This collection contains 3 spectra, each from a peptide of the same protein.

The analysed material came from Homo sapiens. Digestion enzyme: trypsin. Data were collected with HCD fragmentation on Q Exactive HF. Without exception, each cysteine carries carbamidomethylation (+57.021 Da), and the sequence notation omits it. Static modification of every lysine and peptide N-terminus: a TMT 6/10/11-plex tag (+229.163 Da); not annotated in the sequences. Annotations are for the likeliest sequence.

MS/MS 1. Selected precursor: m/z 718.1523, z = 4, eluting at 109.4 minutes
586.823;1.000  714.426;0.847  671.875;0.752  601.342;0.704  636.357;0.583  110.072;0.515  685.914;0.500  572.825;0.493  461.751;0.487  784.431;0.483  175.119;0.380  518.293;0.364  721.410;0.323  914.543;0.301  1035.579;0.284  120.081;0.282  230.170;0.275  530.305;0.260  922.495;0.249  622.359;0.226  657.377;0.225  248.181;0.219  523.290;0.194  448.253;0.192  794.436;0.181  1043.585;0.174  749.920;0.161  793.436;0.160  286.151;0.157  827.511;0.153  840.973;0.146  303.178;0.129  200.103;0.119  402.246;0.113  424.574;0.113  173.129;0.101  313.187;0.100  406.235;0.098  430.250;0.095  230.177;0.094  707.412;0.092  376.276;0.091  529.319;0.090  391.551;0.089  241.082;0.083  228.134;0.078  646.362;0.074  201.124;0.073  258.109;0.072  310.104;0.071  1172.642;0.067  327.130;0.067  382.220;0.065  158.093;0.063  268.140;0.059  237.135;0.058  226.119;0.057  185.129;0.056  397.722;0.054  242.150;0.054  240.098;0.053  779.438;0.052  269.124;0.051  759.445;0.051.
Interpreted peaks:
175.12,y1 +R
303.18,y2 +Q
402.25,y3 +V
530.31,y4 +Q
601.34,y5 +A
714.43,y6 +L
827.51,y7 +I
914.54,y8 +S
1043.59,y9 +E
430.25,b2 +AE
529.32,b3 +V
657.38,b4 +Q
794.44,b5 +H
397.72,b5 2+
922.50,b6 +Q
461.75,b6 2+
1035.58,b7 +L
518.29,b7 2+
1172.64,b8 +H
586.82,b8 2+
391.55,b8 3+
636.36,b9 2+ +V
424.57,b9 3+
671.88,b10 2+ +A
448.25,b10 3+
721.41,b11 2+ +V
749.92,b12 2+ +G
793.44,b13 2+ +S
158.09,y1-NH3
286.15,y2-NH3
784.43,b13-H2O 2+
840.97,b14-H2O 2+
173.13,internal SL-CO
185.13,internal LA
200.10,internal AQ
201.12,internal SL
228.13,internal VQ
237.14,internal HV
240.10,internal QE-H2O
242.15,internal QL
258.11,internal QE
313.19,internal LAQ
110.07,H immonium
230.17,tag ion
Matches: {"AEVQHQLHVAVGSLQESILAQVQR": "99%"}

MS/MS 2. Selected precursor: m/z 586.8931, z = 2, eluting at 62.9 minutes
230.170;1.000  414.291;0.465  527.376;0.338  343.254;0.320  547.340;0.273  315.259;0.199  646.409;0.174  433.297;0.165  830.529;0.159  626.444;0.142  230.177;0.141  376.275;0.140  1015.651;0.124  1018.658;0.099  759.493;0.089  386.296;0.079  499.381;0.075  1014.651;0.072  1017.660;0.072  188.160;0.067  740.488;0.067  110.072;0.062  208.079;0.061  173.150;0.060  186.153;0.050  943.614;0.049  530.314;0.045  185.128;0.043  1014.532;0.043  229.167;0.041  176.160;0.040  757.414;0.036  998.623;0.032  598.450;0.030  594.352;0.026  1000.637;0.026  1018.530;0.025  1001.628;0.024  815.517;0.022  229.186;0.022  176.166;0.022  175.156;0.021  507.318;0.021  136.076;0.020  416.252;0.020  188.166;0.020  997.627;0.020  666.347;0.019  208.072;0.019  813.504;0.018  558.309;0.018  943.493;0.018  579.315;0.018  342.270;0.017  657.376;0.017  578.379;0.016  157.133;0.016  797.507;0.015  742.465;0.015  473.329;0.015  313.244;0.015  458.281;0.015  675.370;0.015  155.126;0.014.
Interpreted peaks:
376.28,y1 +K
433.30,y2 +G
547.34,y3 +N
646.41,y4 +V
759.49,y5 +L
830.53,y6 +A
343.25,b1 +L
414.29,b2 +A
527.38,b3 +L
626.44,b4 +V
740.49,b5 +N
797.51,b6 +G
530.31,y3-NH3
742.47,y5-NH3
813.50,y6-NH3
315.26,a1
386.30,a2
499.38,a3
598.45,a4
578.38,precursor-NH3 2+
157.13,internal AL-CO
185.13,internal AL
230.17,tag ion
Matches: {"LALVNGK": "99%"}

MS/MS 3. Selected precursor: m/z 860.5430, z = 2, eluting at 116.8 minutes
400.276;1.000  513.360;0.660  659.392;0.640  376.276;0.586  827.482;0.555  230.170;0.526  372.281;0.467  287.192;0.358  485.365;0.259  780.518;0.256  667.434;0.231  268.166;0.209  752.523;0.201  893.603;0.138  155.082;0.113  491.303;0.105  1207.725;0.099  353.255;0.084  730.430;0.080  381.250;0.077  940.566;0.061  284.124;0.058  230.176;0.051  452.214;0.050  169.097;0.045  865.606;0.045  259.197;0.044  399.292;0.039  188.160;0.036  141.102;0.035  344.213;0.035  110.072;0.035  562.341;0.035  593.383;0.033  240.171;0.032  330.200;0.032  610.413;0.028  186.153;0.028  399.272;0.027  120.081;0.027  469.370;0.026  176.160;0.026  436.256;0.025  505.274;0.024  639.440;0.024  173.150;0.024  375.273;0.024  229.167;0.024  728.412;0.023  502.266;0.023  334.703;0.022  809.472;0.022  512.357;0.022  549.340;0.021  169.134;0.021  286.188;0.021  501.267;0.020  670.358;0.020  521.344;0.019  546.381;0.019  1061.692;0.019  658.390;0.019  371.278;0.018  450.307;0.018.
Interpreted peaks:
376.28,y1 +K
491.30,y2 +D
562.34,y3 +A
659.39,y4 +P
730.43,y5 +A
827.48,y6 +P
940.57,y7 +L
1207.73,y10 +PGL
287.19,b1 +G
400.28,b2 +L
513.36,b3 +L
610.41,b4 +P
667.43,b5 +G
780.52,b6 +L
893.60,b7 +L
1061.69,b9 +PA
809.47,y6-H2O
259.20,a1
372.28,a2
485.37,a3
639.44,a5
752.52,a6
865.61,a7
141.10,internal PA-CO
155.08,internal PG
169.10,internal PA
268.17,internal LPG
284.12,internal PAD
381.25,internal LLPG
452.21,internal PAPAD
549.34,internal PGLLPA
230.17,tag ion
Matches: {"GLLPGLLPAPADK": "99%"}

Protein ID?
Enhancer of mRNA-decapping protein 4 (EDC4, Q6P2E9).

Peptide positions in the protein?
LALVNGK (206-212), GLLPGLLPAPADK (679-691), AEVQHQLHVAVGSLQESILAQVQR (1198-1221).

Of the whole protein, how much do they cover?
The sequence coverage is 44 of 1401 residues, equal to 3%.